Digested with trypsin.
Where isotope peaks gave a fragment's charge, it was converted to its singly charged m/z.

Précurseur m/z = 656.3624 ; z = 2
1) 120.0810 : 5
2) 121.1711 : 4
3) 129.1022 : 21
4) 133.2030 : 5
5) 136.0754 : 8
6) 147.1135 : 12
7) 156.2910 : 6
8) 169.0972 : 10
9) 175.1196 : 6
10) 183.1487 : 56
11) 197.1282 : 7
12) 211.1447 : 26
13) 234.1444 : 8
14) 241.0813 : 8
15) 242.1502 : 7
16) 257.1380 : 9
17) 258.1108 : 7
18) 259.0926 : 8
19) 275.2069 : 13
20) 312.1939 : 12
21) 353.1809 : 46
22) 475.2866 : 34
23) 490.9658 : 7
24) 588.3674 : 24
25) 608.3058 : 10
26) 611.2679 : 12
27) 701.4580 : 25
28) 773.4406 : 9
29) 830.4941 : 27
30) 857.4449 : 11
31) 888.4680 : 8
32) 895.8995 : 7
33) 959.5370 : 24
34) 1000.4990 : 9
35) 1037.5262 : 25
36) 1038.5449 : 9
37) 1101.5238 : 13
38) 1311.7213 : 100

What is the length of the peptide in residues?
Peptide length = 11 residues.

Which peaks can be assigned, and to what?
y1 = 147.11, y2 = 275.21, y4 = 475.29, y5 = 588.37, y6 = 701.46, y7 = 830.49, y8 = 959.54, b3 = 353.18, b5 = 611.27, b9 = 1037.53, y1-H2O = 129.10, a2 = 197.13

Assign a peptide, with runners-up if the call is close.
{"[-17.0265]-QLQEELIAEKK": 0.99}